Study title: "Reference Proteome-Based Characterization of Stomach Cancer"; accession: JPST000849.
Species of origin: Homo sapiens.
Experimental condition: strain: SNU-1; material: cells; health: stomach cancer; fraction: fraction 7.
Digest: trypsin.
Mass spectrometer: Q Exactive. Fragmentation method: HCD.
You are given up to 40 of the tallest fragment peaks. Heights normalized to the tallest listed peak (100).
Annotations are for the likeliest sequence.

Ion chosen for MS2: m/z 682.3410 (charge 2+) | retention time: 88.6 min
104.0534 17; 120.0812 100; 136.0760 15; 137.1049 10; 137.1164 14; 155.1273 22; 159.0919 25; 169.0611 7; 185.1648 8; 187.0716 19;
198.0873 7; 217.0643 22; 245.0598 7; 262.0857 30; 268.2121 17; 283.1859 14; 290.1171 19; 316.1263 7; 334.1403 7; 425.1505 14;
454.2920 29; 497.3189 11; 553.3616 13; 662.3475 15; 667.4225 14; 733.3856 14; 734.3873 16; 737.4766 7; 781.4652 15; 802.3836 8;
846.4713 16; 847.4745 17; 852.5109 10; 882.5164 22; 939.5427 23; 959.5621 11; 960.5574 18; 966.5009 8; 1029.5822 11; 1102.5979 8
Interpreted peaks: imm. M 104.05; imm. Y 136.08; y1-H2O 137.12; y1 155.13; imm. W 159.09; b2-CH4SO 198.09; b2-NH3 245.06; b2 262.09; y2 268.21; b3 425.15; y3 454.29; y4 553.36; y6 737.48; y7 852.51; y8 939.54; y9 1102.60
Proposed peptide: M[Oxidation]NYSDAIVWLK[Label:13C(6)15N(2)], very likely, 90%
Modifications: oxidation on M1 and a heavy SILAC label on K11 | Calculated monoisotopic mass: 1362.6733 Da | Error: -4.3 ppm | Matched intensity: 39% | Bonds covered: 8 of 10 | Organism: Homo sapiens | Order taken from the database: M1-N2, A6-I7